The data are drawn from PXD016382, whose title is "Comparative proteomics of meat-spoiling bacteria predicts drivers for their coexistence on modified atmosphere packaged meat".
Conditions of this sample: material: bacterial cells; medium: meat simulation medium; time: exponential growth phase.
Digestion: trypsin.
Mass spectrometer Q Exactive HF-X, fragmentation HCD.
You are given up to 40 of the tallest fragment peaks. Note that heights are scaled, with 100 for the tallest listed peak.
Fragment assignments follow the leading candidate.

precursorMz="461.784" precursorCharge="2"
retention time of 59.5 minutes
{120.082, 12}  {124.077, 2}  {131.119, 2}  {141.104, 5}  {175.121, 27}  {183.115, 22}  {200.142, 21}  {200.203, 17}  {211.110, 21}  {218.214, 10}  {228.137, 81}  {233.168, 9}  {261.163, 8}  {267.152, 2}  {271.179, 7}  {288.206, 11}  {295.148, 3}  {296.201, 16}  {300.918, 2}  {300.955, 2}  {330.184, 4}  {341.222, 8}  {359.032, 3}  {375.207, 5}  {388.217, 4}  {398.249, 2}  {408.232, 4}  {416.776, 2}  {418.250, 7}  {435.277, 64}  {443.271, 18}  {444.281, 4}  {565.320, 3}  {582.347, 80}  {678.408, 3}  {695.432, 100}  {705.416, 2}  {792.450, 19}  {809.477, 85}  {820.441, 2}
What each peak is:
175.12: y1
288.21: y2
435.28: y3
582.35: y4
695.43: y5
809.48: y6
228.14: b2
341.22: b3
271.18: y2-17
418.25: y3-17
565.32: y4-17
678.41: y5-17
792.45: y6-17
211.11: b2-17
200.14: a2
233.17: internal LF-28
261.16: internal LF
267.15: internal FF-28
295.15: internal FF
375.21: internal NLF
408.23: internal LFF
120.08: Imm-F
Likeliest peptide: INLFFIR - 0.99
Molecular formula: C46H71N11O9 | Monoisotopic mass: 921.5436 Da | Matched intensity: 83% | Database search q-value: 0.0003